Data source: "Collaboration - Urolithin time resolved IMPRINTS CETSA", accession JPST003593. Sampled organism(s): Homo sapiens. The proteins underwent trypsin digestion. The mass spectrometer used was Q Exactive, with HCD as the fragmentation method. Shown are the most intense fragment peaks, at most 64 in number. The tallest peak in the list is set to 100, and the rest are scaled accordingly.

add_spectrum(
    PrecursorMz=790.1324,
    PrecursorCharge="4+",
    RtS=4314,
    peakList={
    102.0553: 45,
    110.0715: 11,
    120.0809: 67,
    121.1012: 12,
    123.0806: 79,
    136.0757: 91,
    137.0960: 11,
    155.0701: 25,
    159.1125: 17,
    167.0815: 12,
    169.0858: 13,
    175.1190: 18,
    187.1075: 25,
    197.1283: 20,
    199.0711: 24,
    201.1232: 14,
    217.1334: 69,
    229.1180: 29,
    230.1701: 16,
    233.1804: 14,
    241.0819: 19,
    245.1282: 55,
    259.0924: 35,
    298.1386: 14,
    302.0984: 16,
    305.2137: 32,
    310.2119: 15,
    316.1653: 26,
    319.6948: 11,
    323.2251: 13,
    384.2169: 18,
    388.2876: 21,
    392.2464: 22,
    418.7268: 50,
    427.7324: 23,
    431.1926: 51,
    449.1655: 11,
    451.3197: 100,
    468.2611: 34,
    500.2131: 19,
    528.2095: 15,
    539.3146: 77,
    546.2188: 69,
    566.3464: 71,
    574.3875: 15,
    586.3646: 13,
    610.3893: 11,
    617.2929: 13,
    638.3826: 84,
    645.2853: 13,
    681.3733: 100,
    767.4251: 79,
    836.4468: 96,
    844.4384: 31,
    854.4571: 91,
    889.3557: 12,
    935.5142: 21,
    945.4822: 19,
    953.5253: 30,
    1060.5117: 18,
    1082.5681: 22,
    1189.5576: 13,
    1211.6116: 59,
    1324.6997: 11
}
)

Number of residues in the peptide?
22 residues long.

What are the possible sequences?
[+304.2071]-SFVESVEEIPFADDVEDTYDDK[+304.2071] (0.99)

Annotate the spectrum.
y1 = 451.3197, y3 = 681.3733, b5-H2O = 836.4468, Y immonium = 136.0757, b5 = 854.4571, b3 = 638.3826, b4 = 767.4251, b2 = 539.3146, y2 = 566.3464, internal PF-CO = 217.1334, internal PFADD = 546.2188, F immonium = 120.0809, b8 = 1211.6116, internal PF = 245.1282, internal PFAD = 431.1926, E immonium = 102.0553, internal EE = 259.0924, cleaved tag = 305.2137, y4 = 844.4384, b6 = 953.5253, internal VE = 229.1180, internal PFA = 316.1653, internal SV = 187.1075, b7 = 1082.5681, b1 = 392.2464, b6-H2O = 935.5142, internal EE-H2O = 241.0819, y5 = 945.4822, y6 = 1060.5117, internal SV-CO = 159.1125, internal ADD = 302.0984, internal VE-CO = 201.1232, internal PFADDV = 645.2853, y7 = 1189.5576, internal FADD = 449.1655, b9 = 1324.6997, a3 = 610.3893

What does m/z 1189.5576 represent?
m/z 1189.5576 is due to y7, that is, the last 7 residues (EDTYDDK), charge 1+.